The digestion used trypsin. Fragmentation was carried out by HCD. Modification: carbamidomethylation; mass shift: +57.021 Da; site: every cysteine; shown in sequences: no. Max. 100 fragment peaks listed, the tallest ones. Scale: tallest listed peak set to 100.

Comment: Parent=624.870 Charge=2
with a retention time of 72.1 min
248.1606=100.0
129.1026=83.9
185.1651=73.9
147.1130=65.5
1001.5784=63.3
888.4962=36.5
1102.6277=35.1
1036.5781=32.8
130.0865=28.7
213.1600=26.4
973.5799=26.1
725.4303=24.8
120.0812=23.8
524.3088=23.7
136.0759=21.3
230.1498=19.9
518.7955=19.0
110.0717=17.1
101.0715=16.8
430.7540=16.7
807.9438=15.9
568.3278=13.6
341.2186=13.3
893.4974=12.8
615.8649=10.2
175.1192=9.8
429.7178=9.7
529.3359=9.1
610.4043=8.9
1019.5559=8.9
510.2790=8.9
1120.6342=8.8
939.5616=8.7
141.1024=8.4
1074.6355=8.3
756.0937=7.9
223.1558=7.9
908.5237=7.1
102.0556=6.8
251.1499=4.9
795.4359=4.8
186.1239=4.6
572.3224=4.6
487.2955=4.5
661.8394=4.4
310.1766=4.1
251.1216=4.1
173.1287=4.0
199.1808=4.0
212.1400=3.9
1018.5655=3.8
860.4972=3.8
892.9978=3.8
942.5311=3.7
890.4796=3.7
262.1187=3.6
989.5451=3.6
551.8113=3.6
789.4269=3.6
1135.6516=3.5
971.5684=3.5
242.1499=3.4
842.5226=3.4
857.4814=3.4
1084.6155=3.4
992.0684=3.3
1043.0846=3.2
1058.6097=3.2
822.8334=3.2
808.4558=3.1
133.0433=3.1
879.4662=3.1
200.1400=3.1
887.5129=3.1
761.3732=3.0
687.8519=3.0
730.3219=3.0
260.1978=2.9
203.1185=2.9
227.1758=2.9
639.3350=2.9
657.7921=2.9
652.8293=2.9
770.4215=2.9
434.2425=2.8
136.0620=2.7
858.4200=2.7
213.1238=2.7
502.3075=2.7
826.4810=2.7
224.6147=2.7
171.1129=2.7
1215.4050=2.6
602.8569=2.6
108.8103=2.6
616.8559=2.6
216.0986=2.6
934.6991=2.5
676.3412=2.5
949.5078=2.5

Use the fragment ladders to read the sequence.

Given a precursor m/z of 624.870 and a charge of 2+, the neutral mass equals 1247.725 Da.

Starting from water plus a proton (19.018), the y series reads from the C-terminus:
y1 147.1130: +128.0952 = K
y2 248.1606: +101.0476 = T
y4 524.3088: +276.1482 = possibly L/I + Y
y5 639.3350: +115.0262 = D
y6 795.4359: +156.1009 = R
y7 908.5237: +113.0878 = L/I
y8 1036.5781: +128.0544 = Q
y9 1135.6516: +99.0735 = V
From the last y ion up to MH+: 113.08 = L/I

b series from the N-terminal end, starting value H+ (1.007):
b2 213.1600: +212.1527 = possibly L/I + V
b3 341.2186: +128.0586 = Q
b5 610.4043: +269.1857 = possibly L/I + R
b6 725.4303: +115.0260 = D
b7 888.4962: +163.0659 = Y
b8 1001.5784: +113.0822 = L/I
b9 1102.6277: +101.0493 = T
Taking water and the last b ion from MH+ leaves 128.09 = K

The peptide in the match is LVQIRDYITK, at 1247.724 Da by calculation. These steps cannot tell L from I.

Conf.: almost certain
Labelled peaks: 101.0715 Q immonium, 129.1026 y(1)-H2O, 130.0865 y(1)-NH3, 136.0759 Y immonium, 147.1130 y(1), 185.1651 a(2), 213.1600 b(2), 230.1498 y(2)-H2O, 242.1499 internal QI, 248.1606 y(2), 341.2186 b(3), 510.2790 y(8)-NH3²⁺, 518.7955 y(8)²⁺, 524.3088 y(4), 551.8113 b(9)²⁺, 568.3278 y(9)²⁺, 610.4043 b(5), 615.8649 parent-H2O²⁺, 639.3350 y(5), 725.4303 b(6), 795.4359 y(6), 860.4972 a(7), 888.4962 b(7), 908.5237 y(7), 973.5799 a(8), 1001.5784 b(8), 1018.5655 y(8)-H2O, 1019.5559 y(8)-NH3, 1036.5781 y(8), 1074.6355 a(9), 1084.6155 b(9)-H2O, 1102.6277 b(9), 1135.6516 y(9)